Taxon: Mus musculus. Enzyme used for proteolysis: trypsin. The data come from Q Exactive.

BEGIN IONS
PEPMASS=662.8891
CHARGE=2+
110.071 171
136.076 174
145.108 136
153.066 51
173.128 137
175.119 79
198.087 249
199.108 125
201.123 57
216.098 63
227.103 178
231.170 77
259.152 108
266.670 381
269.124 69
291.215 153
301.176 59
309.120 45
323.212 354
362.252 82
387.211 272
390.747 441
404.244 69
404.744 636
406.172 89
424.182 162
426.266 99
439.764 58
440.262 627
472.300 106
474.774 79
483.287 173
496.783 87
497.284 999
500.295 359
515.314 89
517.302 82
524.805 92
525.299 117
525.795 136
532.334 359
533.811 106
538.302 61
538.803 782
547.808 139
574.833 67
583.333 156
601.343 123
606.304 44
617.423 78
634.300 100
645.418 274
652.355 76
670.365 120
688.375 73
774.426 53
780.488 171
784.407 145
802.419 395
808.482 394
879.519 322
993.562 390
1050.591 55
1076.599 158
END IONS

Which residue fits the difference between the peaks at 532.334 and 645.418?
The gap amounts to 113.084; the matching residue is leucine or isoleucine (L/I) at residue mass 113.084.

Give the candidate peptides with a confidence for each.
[iTRAQ4plex]-K[iTRAQ4plex]DLYANTVL 98%

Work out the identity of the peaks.
136.076	imm(Y)
145.108	whole tag
173.128	int TV-CO
198.087	int NT-H2O
201.123	int TV
216.098	int NT
231.170	y2
404.744	b4++
440.262	b5++
497.284	b6++
517.302	y5
532.334	b2
538.803	b7-H2O++
547.808	b7++
617.423	a3
645.418	b3
780.488	a4
808.482	b4
879.519	b5
993.562	b6
1076.599	b7-H2O

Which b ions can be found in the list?
b2, b3, b4, b5, b6 and b7.

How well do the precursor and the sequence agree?
That is an error of -0.4 ppm, since the calculated m/z is 662.8894.

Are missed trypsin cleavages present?
The peptide has 1, after K1.